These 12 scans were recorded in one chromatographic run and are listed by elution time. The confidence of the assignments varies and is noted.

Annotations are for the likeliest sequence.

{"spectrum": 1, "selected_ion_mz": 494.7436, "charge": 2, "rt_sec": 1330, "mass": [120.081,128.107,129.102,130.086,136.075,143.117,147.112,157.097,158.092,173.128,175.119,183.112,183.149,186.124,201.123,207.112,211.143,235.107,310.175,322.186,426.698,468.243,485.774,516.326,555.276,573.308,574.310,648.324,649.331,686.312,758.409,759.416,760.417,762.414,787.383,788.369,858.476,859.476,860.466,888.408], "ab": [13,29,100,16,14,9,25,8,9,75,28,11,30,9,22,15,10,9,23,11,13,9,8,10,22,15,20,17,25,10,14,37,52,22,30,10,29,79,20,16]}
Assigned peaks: {"129.102": "y1-H2O", "130.086": "y1-NH3", "136.075": "imm Y", "147.112": "y1", "173.128": "a2", "183.112": "b2-H2O", "201.123": "b2", "310.175": "y2", "468.243": "y4", "555.276": "y5", "686.312": "y6", "888.408": "y8"}
Proposed sequence: VTTMSSAYK at M+1
Estimated probability: 0.99
Elemental formula: C42H70N10O15S
Monoisotopic mass: 986.4743 Da
Intensity explained: 37%
Bonds covered: 7 of 8
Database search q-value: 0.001

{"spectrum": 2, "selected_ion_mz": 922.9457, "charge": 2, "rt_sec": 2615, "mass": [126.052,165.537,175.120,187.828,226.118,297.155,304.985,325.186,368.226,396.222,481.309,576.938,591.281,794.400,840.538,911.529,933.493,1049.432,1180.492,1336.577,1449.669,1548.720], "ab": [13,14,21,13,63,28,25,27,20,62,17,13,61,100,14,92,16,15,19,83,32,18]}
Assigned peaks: {"175.120": "y1", "226.118": "int. PQ", "297.155": "b3", "325.186": "int. PQV", "368.226": "a4", "396.222": "b4", "591.281": "y6", "1180.492": "y11", "1336.577": "y13", "1449.669": "y14", "1548.720": "y15"}
Proposed sequence: APQVIGVMQSQN(+0.98)SSAGNR
Estimated probability: 0.85
Alternative assignments: other, probability 0.15
Elemental formula: C74H125N25O28S
Monoisotopic mass: 1843.8847 Da
Intensity explained: 57%
Bonds covered: 6 of 17

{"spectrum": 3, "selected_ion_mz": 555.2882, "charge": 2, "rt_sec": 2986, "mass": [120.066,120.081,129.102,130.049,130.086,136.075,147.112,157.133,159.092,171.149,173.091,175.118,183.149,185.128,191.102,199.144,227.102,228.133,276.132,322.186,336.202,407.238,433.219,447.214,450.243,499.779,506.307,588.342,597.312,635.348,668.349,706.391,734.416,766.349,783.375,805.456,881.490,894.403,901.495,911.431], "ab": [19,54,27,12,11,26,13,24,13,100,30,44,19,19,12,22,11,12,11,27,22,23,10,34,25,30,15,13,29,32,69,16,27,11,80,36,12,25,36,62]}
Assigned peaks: {"120.081": "imm F", "171.149": "a2", "175.118": "y1", "199.144": "b2", "228.133": "int. VQ", "276.132": "int. FQ", "322.186": "y2", "433.219": "y3-NH3", "450.243": "y3", "597.312": "y4", "668.349": "y5", "766.349": "y6-NH3", "783.375": "y6", "894.403": "y7-NH3", "911.431": "y7"}
Proposed sequence: VVQN(+0.98)AFQFR
Estimated probability: 0.99
Elemental formula: C51H76N14O14
Monoisotopic mass: 1108.5665 Da
Intensity explained: 52%
Bonds covered: 7 of 8
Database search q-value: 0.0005

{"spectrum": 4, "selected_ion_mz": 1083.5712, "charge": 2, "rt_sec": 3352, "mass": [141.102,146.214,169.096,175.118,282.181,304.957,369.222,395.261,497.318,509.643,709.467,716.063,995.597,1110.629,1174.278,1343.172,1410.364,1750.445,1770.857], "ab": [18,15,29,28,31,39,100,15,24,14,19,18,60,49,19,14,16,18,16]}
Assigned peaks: {"141.102": "a2", "169.096": "b2", "175.118": "y1", "282.181": "b3", "369.222": "y3", "395.261": "b4", "497.318": "y4", "709.467": "y6", "995.597": "y9", "1110.629": "y10", "1770.857": "y16"}
Proposed sequence: APILQDC(+57.02)GSLN(+0.98)GTQIVKPPR at M+1
Estimated probability: 0.90
Elemental formula: C93H157N27O30S
Monoisotopic mass: 2164.1310 Da
Intensity explained: 72%
Bonds covered: 9 of 19

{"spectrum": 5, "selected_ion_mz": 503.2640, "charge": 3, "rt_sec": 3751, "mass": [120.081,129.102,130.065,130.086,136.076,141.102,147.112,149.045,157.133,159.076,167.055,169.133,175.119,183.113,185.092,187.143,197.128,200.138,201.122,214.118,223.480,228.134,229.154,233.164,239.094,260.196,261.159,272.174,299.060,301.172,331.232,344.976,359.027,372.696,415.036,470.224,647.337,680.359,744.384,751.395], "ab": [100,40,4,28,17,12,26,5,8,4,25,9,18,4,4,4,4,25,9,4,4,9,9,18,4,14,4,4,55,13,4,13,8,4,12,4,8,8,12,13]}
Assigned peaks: {"120.081": "imm F", "129.102": "y1-H2O", "130.086": "y1-NH3", "147.112": "y1", "159.076": "int. TG", "169.133": "int. PV-CO", "185.092": "int. SP", "197.128": "int. PV", "200.138": "a2", "201.122": "y4-NH3²⁺", "228.134": "b2", "260.196": "y2", "331.232": "y3", "680.359": "y6", "751.395": "y7"}
Proposed sequence: NITGSSPVADFSAIK at M+1
Estimated probability: 0.90
Elemental formula: C66H107N17O23
Monoisotopic mass: 1505.7726 Da
Intensity explained: 52%
Bonds covered: 6 of 14
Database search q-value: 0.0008

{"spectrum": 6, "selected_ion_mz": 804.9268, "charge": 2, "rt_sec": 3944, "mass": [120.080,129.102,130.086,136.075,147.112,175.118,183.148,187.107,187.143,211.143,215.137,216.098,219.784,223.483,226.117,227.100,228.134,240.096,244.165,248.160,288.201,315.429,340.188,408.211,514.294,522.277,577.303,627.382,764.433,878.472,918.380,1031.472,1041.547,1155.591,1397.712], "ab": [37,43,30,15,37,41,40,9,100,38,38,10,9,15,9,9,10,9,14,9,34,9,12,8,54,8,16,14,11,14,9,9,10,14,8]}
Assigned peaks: {"136.075": "imm Y", "175.118": "y1", "183.148": "a2", "211.143": "b2", "227.100": "int. PE", "228.134": "int. LN", "288.201": "y2", "340.188": "b3", "514.294": "y4", "627.382": "y5", "764.433": "y6", "878.472": "y7", "1041.547": "y8", "1155.591": "y9", "1397.712": "y11"}
Proposed sequence: LPELNYNHLPELR at M+1
Estimated probability: 0.99
Elemental formula: C73H114N20O21
Monoisotopic mass: 1606.8467 Da
Intensity explained: 43%
Bonds covered: 10 of 12
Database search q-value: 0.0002

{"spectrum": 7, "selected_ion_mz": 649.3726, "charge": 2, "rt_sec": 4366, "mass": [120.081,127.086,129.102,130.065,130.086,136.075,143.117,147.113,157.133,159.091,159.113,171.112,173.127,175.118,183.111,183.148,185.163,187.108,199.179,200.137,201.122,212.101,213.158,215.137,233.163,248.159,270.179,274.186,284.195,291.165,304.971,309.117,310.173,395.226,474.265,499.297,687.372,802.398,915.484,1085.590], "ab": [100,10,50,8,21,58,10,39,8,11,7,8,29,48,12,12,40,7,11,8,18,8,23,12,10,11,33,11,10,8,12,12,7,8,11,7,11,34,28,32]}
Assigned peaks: {"175.118": "y1", "185.163": "a2", "213.158": "b2", "270.179": "b3", "274.186": "y2", "284.195": "int. LGL", "474.265": "y4", "687.372": "y6", "802.398": "y7", "915.484": "y8", "1085.590": "y10"}
Proposed sequence: VLGLLN(+0.98)NVAEVR
Estimated probability: 0.95
Elemental formula: C57H100N16O18
Monoisotopic mass: 1296.7402 Da
Intensity explained: 35%
Bonds covered: 8 of 11
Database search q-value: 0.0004

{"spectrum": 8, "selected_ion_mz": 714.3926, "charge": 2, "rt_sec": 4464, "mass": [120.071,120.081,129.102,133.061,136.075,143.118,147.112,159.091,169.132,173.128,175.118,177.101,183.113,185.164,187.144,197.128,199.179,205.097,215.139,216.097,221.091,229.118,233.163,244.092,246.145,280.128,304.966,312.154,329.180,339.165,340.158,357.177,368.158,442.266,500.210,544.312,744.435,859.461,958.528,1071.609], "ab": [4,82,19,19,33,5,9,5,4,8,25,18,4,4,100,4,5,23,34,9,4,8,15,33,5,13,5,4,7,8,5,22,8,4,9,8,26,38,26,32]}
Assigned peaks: {"175.118": "y1", "229.118": "b2", "329.180": "a3", "339.165": "b3-H2O", "357.177": "b3", "744.435": "y6", "859.461": "y7", "958.528": "y8", "1071.609": "y9"}
Proposed sequence: LN(+0.98)QLVDSLQQLR
Estimated probability: 0.98
Elemental formula: C61H106N18O21
Monoisotopic mass: 1426.7780 Da
Intensity explained: 28%
Bonds covered: 6 of 11
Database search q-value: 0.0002

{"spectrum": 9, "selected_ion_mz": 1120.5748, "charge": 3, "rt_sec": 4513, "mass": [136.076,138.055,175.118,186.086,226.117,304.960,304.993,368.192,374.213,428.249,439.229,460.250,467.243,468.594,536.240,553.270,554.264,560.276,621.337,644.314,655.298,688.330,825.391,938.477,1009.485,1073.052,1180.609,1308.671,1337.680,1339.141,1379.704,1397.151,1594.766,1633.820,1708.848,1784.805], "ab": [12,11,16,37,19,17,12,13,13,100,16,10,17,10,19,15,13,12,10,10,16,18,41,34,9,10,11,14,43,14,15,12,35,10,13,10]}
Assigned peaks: {"175.118": "y1", "186.086": "b2", "226.117": "int. PQ", "374.213": "y3", "439.229": "int. PQVN", "553.270": "b6-H2O", "554.264": "b6-NH3", "560.276": "y5", "655.298": "int. PQVNTD", "688.330": "y6", "825.391": "y7", "938.477": "y8", "1180.609": "y10", "1308.671": "y11", "1337.680": "y24²⁺", "1379.704": "y12", "1594.766": "y14", "1633.820": "b16-NH3"}
Proposed sequence: GQQGLSLPQVNTDQLALSQAQLEIHQGEAQR at M+2
Estimated probability: 0.90
Elemental formula: C141H233N45O50
Monoisotopic mass: 3356.7073 Da
Intensity explained: 55%
Bonds covered: 12 of 30
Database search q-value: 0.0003

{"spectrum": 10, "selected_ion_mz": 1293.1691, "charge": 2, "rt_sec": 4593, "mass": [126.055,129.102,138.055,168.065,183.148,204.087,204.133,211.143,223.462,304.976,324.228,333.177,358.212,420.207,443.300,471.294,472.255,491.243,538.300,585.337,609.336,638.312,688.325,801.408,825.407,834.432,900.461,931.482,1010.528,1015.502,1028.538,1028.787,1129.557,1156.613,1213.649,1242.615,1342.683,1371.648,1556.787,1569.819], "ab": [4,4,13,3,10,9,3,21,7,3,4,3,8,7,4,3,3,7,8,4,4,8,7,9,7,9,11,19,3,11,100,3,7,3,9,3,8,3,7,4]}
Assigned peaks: {"129.102": "y1-H2O", "183.148": "a2", "204.133": "y2", "211.143": "b2", "324.228": "b3", "333.177": "y3", "358.212": "int. PLF", "420.207": "y4", "443.300": "a4", "471.294": "b4", "472.255": "int. PLFN", "491.243": "y5", "538.300": "int. PPPVF", "585.337": "b5", "609.336": "int. PPPVFA", "638.312": "y6", "688.325": "int. PLFNTD", "801.408": "b7", "834.432": "y8", "931.482": "y9", "1010.528": "y10-H2O", "1015.502": "b9", "1028.538": "y10", "1129.557": "b10", "1213.649": "y12", "1242.615": "b11", "1342.683": "y13", "1556.787": "b14", "1569.819": "y15"}
Proposed sequence: IPLFNTDVDNLEGKPPPVFASEGK at M+1
Estimated probability: 0.99
Elemental formula: C118H182N28O37
Monoisotopic mass: 2583.3221 Da
Intensity explained: 82%
Bonds covered: 17 of 23
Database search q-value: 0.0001

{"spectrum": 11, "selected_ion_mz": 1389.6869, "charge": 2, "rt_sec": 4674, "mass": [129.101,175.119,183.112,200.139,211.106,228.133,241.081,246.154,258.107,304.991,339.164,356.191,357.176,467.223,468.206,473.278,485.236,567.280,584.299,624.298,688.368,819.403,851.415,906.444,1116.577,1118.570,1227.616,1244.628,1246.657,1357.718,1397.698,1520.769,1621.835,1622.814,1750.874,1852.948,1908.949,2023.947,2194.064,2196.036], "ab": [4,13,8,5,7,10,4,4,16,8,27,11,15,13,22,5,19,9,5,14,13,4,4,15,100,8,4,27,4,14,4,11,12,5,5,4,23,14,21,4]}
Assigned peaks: {"175.119": "y1", "200.139": "a2", "211.106": "b2-NH3", "228.133": "b2", "246.154": "y2", "258.107": "int. QE", "339.164": "b3-NH3", "356.191": "b3", "357.176": "int. VQE", "467.223": "b4-H2O", "468.206": "b4-NH3", "473.278": "y4", "485.236": "b4", "567.280": "b5-NH3", "584.299": "b5", "624.298": "b6-NH3", "688.368": "y6", "819.403": "y7", "851.415": "b8-H2O", "906.444": "y8", "1116.577": "y10", "1227.616": "y11-NH3", "1244.628": "y11", "1357.718": "y12", "1520.769": "y13", "1621.835": "y14", "1750.874": "y15", "1908.949": "y17", "2023.947": "y18", "2194.064": "y20"}
Proposed sequence: QVQEVGLDGTETYLQPLSMSQNLAR at M+1
Estimated probability: 0.99
Elemental formula: C118H193N33O42S
Monoisotopic mass: 2776.3702 Da
Intensity explained: 90%
Bonds covered: 18 of 24
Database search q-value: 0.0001

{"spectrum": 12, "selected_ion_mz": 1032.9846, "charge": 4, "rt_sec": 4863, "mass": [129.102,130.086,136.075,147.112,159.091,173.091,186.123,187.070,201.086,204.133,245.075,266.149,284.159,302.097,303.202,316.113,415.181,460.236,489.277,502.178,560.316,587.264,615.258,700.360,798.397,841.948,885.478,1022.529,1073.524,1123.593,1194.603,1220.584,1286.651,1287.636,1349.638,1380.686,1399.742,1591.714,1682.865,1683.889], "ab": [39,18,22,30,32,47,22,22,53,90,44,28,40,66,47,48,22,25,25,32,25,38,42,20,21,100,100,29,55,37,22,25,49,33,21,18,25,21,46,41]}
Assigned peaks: {"129.102": "y1-H2O", "130.086": "y1-NH3", "136.075": "imm Y", "147.112": "y1", "159.091": "imm W", "186.123": "y2-H2O", "187.070": "b2", "204.133": "y2", "316.113": "b3"}
Proposed sequence: GEEGLDYGGLAREWFFLLSHEVLNPM(+15.99)YC(+57.02)LFEYAGK at M+2
Estimated probability: 0.50
Alternative assignments: GEEGLDYGGIAREWFFLLSHEVLNPM(+15.99)YC(+57.02)LFEYAGK at M+2, probability 0.05; other, probability 0.45

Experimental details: The sample derives from Mus musculus. Experimental condition: material: male germ cells; fraction: fraction 3. Cleavage enzyme: trypsin. How were the spectra acquired? On Q Exactive HF, using HCD.